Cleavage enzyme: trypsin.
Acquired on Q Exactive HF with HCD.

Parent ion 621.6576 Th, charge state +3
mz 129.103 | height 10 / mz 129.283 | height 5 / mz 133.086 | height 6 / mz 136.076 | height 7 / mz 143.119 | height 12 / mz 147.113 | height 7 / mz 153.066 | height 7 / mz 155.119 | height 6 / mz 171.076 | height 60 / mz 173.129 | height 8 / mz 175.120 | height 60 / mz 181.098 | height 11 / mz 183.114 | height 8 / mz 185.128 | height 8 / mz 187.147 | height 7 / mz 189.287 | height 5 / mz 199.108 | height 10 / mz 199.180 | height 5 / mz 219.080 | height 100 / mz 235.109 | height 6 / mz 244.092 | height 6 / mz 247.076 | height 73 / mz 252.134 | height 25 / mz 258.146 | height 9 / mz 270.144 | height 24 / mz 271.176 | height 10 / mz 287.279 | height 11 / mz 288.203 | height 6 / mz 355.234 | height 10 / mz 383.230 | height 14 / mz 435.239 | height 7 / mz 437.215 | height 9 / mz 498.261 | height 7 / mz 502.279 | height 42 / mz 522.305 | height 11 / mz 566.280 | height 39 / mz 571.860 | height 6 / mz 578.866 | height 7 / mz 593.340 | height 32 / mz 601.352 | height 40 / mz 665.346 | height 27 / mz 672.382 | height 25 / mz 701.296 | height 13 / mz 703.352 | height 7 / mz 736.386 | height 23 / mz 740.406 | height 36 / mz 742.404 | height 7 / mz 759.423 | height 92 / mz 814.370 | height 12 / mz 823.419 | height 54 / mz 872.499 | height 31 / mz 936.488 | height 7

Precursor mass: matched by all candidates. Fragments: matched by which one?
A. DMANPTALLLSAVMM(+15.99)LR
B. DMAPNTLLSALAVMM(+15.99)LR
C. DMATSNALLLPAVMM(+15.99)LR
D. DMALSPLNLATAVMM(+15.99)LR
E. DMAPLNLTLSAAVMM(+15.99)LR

Candidate A: DMANPTALLLSAVMM(+15.99)LR. Matched ions (b and y): 9 for A, 7 for B, 7 for C, 7 for D and 7 for E.

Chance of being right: 0.85
Next best: DMANPTALLLSAVM(+15.99)MLR [0.10]
Peak annotations under the best match: a2 (219.080), y7-CH4SO (759.423), b2 (247.076), y1 (175.120), y7 (823.419), y4-CH4SO (502.279), y5-CH4SO (601.352), y4 (566.280), y8-CH4SO (872.499), y5 (665.346), internal PTA-H2O (252.134), internal PTA (270.144), y6 (736.386), internal PTAL (383.230), b7 (701.296), internal PT-H2O (181.098), y2-NH3 (271.176), internal PT (199.108), internal SAV (258.146), internal AL (185.128), y3 (435.239), y2 (288.203)